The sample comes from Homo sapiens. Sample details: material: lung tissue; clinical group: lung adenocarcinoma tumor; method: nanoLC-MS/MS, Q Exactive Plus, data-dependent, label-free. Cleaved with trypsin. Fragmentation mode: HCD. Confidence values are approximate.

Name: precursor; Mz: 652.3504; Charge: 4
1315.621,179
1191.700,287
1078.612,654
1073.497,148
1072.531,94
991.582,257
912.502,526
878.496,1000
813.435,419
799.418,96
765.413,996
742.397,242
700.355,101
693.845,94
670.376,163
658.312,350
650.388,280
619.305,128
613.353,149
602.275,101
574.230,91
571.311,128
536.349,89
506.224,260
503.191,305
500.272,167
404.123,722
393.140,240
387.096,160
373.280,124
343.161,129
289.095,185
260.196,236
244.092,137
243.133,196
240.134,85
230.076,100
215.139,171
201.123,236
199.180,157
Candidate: IEKELEAVC(+57.02)QDVLSLLDNYLIK at M+1
Estimated confidence: very likely
Calculated mass: 2604.3721 Da
Intensity explained: 86%
Protein's organism: Homo sapiens
Neutral mass: 2605.372 Da (M+1 peak)
Residues whose order the peaks leave open: I1-E2, K3-E4, Q10-D11, I21-K22
Ion assignments: 201.123: internal LS, 215.139: a2, 230.076: internal DN, 243.133: b2, 244.092: internal QD, 260.196: y2, 289.095: internal C(+57.02)Q, 343.161: internal QDV, 373.280: y3, 393.140: internal DNY, 404.123: internal C(+57.02)QD, 500.272: b4, 503.191: internal VC(+57.02)QD, 506.224: internal LDNY, 536.349: y4, 613.353: b5, 650.388: y5, 658.312: b11++, 742.397: b6, 765.413: y6, 813.435: b7, 878.496: y7, 912.502: b8, 991.582: y8, 1072.531: b9, 1078.612: y9, 1191.700: y10, 1315.621: b11